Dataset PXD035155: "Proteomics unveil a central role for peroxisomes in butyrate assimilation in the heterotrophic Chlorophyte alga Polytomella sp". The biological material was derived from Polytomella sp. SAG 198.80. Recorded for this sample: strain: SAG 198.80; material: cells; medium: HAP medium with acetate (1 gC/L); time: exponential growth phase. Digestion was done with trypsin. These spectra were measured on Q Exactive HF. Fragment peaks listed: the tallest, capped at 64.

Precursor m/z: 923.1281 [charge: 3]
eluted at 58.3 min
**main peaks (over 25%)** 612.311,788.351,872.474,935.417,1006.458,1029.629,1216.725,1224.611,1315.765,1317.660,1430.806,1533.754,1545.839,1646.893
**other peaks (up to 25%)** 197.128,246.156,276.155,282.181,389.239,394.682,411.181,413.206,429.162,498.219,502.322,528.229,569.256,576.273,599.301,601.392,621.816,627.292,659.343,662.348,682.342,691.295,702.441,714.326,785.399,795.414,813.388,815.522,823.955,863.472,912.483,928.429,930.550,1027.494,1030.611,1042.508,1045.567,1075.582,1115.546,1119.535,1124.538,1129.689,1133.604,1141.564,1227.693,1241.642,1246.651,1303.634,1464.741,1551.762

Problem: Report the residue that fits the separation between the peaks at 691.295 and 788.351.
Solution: The separation is 97.056, consistent with proline (P) at residue mass 97.053.

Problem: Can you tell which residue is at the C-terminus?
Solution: The residue is arginine (R).

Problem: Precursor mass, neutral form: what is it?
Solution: 2766.362 Da = 3 × (m/z − 1.00728).

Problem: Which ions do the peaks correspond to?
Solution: 246.16 -> y2 +AR; 576.27 -> y6; 691.30 -> y7 +D; 788.35 -> y8 +P; 394.68 -> y8++; 935.42 -> y9 +F; 1006.46 -> y10 +A; 1119.54 -> y11 +I; 1303.63 -> y13 +SP; 498.22 -> b5; 569.26 -> b6 +A; 682.34 -> b7 +L; 795.41 -> b8 +I; 1045.57 -> b10 +LH; 1246.65 -> b12 +SN; 1317.66 -> b13 +A; 659.34 -> b13++; 1464.74 -> b14 +F; 1551.76 -> b15 +S; 1533.75 -> b15-H2O; 197.13 -> a2; 282.18 -> PIA internal

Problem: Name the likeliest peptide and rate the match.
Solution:
1. (pyro)-QLGTDALILHSNAFSPIAFPDGSADAR, 99%

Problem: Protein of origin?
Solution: Glutamine amidotransferase type-2 domain-containing protein (PPAR00522_LOCUS19650, A0A7S0VRE8, Polytomella parva), residues 877 to 903 (shared; other genes: 2).

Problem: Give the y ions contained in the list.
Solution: y2, y6, y7, y8, y9, y10, y11 and y13.

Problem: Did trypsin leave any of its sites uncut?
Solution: The peptide contains none.